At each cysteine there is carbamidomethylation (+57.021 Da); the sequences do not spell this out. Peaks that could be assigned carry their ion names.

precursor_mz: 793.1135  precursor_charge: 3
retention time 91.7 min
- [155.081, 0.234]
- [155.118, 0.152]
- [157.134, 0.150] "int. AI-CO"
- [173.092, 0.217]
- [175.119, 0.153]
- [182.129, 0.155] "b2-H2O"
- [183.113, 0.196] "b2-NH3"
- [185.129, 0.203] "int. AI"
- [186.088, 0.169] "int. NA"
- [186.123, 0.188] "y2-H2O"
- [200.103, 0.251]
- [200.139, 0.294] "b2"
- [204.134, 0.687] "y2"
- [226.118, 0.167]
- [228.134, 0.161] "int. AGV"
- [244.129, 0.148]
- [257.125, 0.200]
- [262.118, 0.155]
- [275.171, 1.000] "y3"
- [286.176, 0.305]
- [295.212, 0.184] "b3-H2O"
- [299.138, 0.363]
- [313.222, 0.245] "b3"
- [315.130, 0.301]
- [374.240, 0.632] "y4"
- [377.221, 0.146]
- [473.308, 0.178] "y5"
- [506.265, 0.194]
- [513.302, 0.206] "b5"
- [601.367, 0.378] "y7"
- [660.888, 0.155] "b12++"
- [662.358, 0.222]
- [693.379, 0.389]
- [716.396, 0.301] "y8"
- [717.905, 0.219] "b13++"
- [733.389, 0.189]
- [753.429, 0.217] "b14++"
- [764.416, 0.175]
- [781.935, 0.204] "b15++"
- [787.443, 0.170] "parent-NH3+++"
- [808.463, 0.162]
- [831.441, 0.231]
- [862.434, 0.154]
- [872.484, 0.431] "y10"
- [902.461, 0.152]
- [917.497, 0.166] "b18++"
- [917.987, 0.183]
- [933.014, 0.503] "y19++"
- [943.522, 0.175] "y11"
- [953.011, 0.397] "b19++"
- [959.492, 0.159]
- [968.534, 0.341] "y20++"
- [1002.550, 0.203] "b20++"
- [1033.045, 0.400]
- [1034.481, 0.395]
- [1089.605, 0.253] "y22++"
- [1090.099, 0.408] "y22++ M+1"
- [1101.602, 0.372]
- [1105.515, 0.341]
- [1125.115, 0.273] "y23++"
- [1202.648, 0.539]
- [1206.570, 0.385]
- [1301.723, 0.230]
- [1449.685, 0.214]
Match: KAIEAPLRQIAENAGVDGAVVAGK
Certainty: 99%
Not ruled out: n/a
PTMs: none
Monoisotopic mass: 2376.3125 Da
Mass error: +2.6 ppm
From protein: Chaperonin GroEL (groEL, Q5LV15)
Taxon: Ruegeria pomeroyi
Apparently also in the isolation window: GAADFNAALVDKTAGDEAGVEMVK (3+), giving b3 200.103, b4 315.130, y3 377.221, y4 506.265, y6 662.358, y7 733.389, y8 862.434, y10 1034.481, y11 1105.515, y12 1206.570, y14 1449.685

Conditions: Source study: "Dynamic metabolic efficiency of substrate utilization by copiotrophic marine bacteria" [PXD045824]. The study covers Alteromonas macleodii and Ruegeria pomeroyi DSS-3. The sample: strain: DSS-3; material: cells; medium: glucose + acetate. Protease: trypsin. MS used: Orbitrap Fusion.